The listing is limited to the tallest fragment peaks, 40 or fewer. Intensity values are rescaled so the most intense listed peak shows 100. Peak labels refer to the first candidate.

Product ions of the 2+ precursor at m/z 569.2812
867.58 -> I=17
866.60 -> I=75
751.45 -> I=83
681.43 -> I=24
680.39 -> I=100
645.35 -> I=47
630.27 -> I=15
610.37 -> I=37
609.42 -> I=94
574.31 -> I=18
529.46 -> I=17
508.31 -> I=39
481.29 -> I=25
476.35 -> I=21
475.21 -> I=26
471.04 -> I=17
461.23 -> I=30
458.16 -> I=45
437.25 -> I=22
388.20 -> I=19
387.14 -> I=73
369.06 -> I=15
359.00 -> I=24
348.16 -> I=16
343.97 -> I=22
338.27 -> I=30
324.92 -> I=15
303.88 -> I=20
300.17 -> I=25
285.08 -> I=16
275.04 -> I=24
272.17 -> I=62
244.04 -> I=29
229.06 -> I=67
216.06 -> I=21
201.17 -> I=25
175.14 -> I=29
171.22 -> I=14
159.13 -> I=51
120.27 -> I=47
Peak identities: 159.13 is b1 | 175.14 is y1 | 244.04 is a2 | 272.17 is b2 | 338.27 is y2 | 387.14 is b3 | 388.20 is b3 M+1 | 437.25 is y3 | 458.16 is b4 | 481.29 is y9-H2O²⁺ | 508.31 is y4 | 609.42 is y5 | 610.37 is y5 M+1 | 630.27 is b6 | 680.39 is y6 | 681.43 is y6 M+1 | 751.45 is y7 | 866.60 is y8 | 867.58 is y8 M+1
Putative peptide: (carb)-DLDAATAVYR (fairly confident, 90%)
Molecular formula: C48H76N14O18
Explained intensity: 62%
Bonds covered: 9 of 9
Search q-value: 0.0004
Source protein: methylmalonyl-CoA epimerase (epm, Q84FV9)
Order not fixed by the main ion series: none

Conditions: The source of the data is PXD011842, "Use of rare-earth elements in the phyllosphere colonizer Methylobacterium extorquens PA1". The sample is from Methylorubrum extorquens PA1. Sample details: strain: PA1; material: bacterial cells. Digestion: trypsin. The instrument was Orbitrap Fusion, and the fragmentation method was HCD. The fragment scans are low resolution (about ±0.5 m/z).